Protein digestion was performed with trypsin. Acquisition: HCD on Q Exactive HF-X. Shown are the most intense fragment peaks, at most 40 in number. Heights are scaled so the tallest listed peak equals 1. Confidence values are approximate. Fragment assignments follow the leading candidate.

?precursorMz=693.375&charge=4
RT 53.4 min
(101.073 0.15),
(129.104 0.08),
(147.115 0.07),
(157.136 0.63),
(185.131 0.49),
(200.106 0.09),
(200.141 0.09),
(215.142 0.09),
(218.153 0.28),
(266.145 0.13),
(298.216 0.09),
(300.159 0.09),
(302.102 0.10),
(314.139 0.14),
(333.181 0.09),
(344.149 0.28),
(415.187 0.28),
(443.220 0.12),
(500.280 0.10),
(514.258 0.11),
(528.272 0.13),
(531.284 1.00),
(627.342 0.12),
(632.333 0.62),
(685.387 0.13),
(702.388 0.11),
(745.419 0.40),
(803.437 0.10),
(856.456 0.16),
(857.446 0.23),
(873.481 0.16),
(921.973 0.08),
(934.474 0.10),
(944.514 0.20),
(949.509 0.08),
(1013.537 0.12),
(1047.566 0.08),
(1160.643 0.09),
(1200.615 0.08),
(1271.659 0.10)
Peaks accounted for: imm(Q) (101.073), y1-18 (129.104), y1 (147.115), a2 (157.136), b2 (185.131), int(AQ) (200.106), y2-18 (200.141), int(LT) (215.142), y2 (218.153), y5^2+ (266.145), b3 (300.159), int(ADD) (302.102), int(PTD) (314.139), y3 (333.181), int(DDL) (344.149), b4 (415.187), int(DDLV) (443.220), a5 (500.280), y5-17 (514.258), b5 (528.272), y5 (531.284), b6 (627.342), y6 (632.333), y7 (745.419), y8-17 (856.456), b15^2+ (857.446), y8 (873.481), y9 (944.514), b17^2+ (949.509), b18^2+ (1013.537)
Call: LADDLVTDQKDKLEEIAQLTPTDAK (prob. 99%)
Chemical formula: C119H200N30O45
Matched intensity: 88%
Bond coverage: 14 of 24